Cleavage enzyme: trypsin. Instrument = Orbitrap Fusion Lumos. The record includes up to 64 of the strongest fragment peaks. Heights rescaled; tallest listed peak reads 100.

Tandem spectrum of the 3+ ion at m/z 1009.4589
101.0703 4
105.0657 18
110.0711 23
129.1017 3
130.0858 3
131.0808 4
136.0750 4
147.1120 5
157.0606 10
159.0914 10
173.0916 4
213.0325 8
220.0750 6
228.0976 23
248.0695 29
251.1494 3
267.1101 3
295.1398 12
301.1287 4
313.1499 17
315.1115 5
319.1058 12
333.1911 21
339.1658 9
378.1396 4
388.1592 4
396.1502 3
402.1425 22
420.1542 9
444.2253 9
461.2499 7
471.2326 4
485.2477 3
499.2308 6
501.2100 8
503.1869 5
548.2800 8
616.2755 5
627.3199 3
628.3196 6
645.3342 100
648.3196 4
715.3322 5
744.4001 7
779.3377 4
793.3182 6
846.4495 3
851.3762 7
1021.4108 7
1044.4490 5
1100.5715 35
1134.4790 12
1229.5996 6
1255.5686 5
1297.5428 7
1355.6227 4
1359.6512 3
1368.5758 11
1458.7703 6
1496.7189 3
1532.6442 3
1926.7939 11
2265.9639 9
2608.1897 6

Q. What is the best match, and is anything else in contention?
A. SC(cam)ATVDSYHLYAYHEEPSATVPSQWK
ID confidence: confident, 99%
Could also be: n/a

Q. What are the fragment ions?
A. 645.3342 y5 | 1100.5715 y10 | 248.0695 b2 | 110.0711 immonium H | 402.1425 b4-18 | 333.1911 y2 | 313.1499 PSQ internal | 319.1058 b3 | 295.1398 PSQ-18 internal | 1134.4790 b10 | 1368.5758 b12 | 1926.7939 b16 | 159.0914 immonium W | 444.2253 y3-17 | 420.1542 b4 | 501.2100 b5-18 | 548.2800 y4 | 1297.5428 b11 | 461.2499 y3 | 1021.4108 b9 | 744.4001 y6 | 220.0750 a2 | 1229.5996 y11 | 499.2308 PSQW internal | 147.1120 y1 | 503.1869 DSYH internal | 301.1287 YH internal | 173.0916 AT internal | 101.0703 immonium Q | 388.1592 SYH internal | 378.1396 HEE-18 internal | 136.0750 immonium Y | 251.1494 HL internal | 396.1502 HEE internal | 129.1017 y1-18 | 627.3199 y5-18 | 130.0858 y1-17 | 267.1101 HE internal | 485.2477 HLYA internal

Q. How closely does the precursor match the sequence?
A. The expected m/z is 1009.4590, making the error -0.1 ppm.